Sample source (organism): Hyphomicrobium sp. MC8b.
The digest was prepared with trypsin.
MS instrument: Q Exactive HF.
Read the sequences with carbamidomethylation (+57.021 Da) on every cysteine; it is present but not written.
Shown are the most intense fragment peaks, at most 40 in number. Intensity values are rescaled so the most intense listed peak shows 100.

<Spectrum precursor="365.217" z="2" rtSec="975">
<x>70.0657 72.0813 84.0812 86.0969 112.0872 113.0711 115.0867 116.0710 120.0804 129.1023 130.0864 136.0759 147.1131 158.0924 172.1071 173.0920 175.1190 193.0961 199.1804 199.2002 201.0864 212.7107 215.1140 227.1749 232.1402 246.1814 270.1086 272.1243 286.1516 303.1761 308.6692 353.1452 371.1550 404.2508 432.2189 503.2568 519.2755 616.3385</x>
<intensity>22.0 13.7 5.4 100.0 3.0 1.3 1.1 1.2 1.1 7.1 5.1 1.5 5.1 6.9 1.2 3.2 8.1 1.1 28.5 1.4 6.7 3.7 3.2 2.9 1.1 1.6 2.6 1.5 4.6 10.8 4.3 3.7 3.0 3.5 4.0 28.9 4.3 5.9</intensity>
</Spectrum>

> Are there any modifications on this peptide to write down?
Modifications to report: none.

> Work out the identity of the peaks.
[(86.10, "immonium L/I"), (112.09, "immonium R-NH3"), (158.09, "y1-NH3"), (173.09, "AE-CO internal"), (175.12, "y1"), (199.18, "a2"), (201.09, "AE internal"), (215.11, "y2-NH3"), (227.17, "b2"), (232.14, "y2"), (272.12, "AEA internal"), (286.15, "y3-NH3"), (303.18, "y3"), (308.67, "y6 2+"), (432.22, "y4"), (503.26, "y5"), (616.34, "y6")]

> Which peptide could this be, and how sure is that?
1) LLAEAGR (0.99)

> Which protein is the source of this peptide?
Alkyl hydroperoxide reductase/ thiol specific antioxidant/ Mal allergen (HYPDE_29898, N0B2C3, Hyphomicrobium denitrificans), residues 401 to 407.

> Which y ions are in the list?
y1, y2, y3, y4, y5 and y6.

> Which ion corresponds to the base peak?
The peak at m/z 86.0969 belongs to immonium L/I, i.e. the immonium ion of leucine or isoleucine.